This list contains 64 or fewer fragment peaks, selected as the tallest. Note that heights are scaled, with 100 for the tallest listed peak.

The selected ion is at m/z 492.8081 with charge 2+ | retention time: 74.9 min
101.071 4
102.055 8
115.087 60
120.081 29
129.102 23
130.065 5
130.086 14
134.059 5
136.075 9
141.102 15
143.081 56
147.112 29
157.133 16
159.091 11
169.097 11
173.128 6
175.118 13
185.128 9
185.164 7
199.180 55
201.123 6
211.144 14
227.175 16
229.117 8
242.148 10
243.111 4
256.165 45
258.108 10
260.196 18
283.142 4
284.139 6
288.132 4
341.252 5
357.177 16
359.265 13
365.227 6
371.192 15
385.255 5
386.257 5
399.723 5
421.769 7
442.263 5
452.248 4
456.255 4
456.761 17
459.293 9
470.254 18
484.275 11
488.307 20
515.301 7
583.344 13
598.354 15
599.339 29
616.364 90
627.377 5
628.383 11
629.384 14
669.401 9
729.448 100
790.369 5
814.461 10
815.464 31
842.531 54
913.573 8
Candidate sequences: {"AALLLQDLK": "moderate, 75%", "AALLQLDLK": "very low, 25%"}
Two adjacent residues could be the other way round.
Observed mass: 983.602 Da
Fragment assignments (first sequence): 101.071 is imm Q; 115.087 is a2; 129.102 is y1-H2O; 130.086 is y1-NH3; 143.081 is b2; 147.112 is y1; 157.133 is int(AL-CO); 185.128 is int(AL); 199.180 is int(LL-CO); 201.123 is int(DL-CO); 227.175 is int(LL); 229.117 is int(DL); 242.148 is int(LQ); 256.165 is b3; 260.196 is y2; 357.177 is int(LQD); 365.227 is y6(2+); 421.769 is y7(2+); 598.354 is y5-H2O; 599.339 is y5-NH3; 616.364 is y5; 729.448 is y6; 842.531 is y7; 913.573 is y8

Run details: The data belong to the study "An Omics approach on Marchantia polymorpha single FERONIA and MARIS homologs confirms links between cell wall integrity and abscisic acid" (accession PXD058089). The sample comes from Marchantia polymorpha. Experimental condition: run type: fraction series; material: thallus with rhizoids; pooled conditions: Tak-1, Tak-2, Mpfer-1, Mpmri-1; extract: strong cation exchange fractionation; fraction: SCX fraction 7. enzyme=trypsin. Which instrument and fragmentation? Q Exactive Plus and HCD.